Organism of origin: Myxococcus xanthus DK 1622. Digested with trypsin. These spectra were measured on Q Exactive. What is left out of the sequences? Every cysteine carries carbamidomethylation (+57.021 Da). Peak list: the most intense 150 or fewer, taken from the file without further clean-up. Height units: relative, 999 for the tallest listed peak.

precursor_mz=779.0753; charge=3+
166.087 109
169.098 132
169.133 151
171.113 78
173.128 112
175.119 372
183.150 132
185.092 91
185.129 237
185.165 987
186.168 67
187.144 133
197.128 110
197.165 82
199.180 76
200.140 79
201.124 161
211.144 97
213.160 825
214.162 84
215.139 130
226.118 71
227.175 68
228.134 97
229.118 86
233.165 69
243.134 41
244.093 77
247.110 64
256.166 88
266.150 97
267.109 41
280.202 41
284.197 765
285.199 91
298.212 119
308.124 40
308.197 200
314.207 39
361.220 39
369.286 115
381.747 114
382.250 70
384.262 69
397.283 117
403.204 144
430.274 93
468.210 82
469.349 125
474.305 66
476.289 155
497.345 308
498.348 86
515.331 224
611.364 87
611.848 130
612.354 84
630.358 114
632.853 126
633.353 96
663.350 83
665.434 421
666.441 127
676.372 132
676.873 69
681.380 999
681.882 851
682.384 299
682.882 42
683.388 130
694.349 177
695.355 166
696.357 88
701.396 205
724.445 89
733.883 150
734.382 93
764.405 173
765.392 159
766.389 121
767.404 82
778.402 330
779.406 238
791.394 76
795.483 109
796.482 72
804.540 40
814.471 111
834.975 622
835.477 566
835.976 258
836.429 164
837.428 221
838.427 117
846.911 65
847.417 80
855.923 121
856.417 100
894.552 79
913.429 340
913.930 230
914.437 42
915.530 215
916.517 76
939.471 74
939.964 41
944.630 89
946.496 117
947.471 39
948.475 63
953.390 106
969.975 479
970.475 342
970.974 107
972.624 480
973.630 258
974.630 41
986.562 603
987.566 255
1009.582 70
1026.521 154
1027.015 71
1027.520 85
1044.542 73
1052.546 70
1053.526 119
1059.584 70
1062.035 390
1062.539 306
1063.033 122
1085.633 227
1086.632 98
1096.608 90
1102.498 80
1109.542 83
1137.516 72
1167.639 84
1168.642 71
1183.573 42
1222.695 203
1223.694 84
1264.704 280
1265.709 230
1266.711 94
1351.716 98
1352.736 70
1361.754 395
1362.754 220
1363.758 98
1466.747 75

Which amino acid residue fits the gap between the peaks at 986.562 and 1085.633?
Gap: 99.071 | Match: valine (V) | Residue mass: 99.068

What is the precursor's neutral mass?
2334.204 Da [(m/z − 1.00728) × 3].

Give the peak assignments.
int. VA = 171.113; y1 = 175.119; int. IA = 185.129; a2 = 185.165; a2 isotope = 186.168; int. TL-CO = 187.144; int. TL-H2O = 197.128; int. II-CO = 199.180; int. QV-CO = 200.140; int. ID-CO = 201.124; b2 = 213.160; b2 isotope = 214.162; int. TL = 215.139; int. II = 227.175; int. QV = 228.134; int. ID = 229.118; int. DQ = 244.093; int. EH = 267.109; b3 = 284.197; b3 isotope = 285.199; int. IAI = 298.212; a4 = 369.286; b4 = 397.283; y4 = 515.331; y11^2+ = 611.848; y11^2+ isotope = 612.354; y5 = 630.358; y12^2+ = 676.372; y12^2+ isotope = 676.873; y6 = 701.396; y13^2+ = 733.883; y13^2+ isotope = 734.382; y14^2+ = 791.394; y7 = 814.471; y15-H2O^2+ = 846.911; y15-NH3^2+ = 847.417; y15^2+ = 855.923; y15^2+ isotope = 856.417; y16^2+ = 913.429; y16^2+ isotope = 913.930; y16^2+ 2nd isotope = 914.437; y8 = 915.530; y17^2+ = 969.975; y17^2+ isotope = 970.475; y17^2+ 2nd isotope = 970.974; y9 = 986.562; y9 isotope = 987.566; y18^2+ = 1026.521; y18^2+ isotope = 1027.015; y18^2+ 2nd isotope = 1027.520; y19-NH3^2+ = 1053.526; y19^2+ = 1062.035; y19^2+ isotope = 1062.539; y19^2+ 2nd isotope = 1063.033; y10 = 1085.633; y10 isotope = 1086.632; y11 = 1222.695; y11 isotope = 1223.694; y13 = 1466.747

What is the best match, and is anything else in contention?
VIAIIDEDDEHVATLADQVIR
P(correct): 99%

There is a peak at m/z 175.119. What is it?
Ion y1 is the peak at m/z 175.119: the last residue (R), charge 1+.

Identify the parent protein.
Glutamine--fructose-6-phosphate aminotransferase [isomerizing] (glmS, Q1DCI0), residues 546 to 566.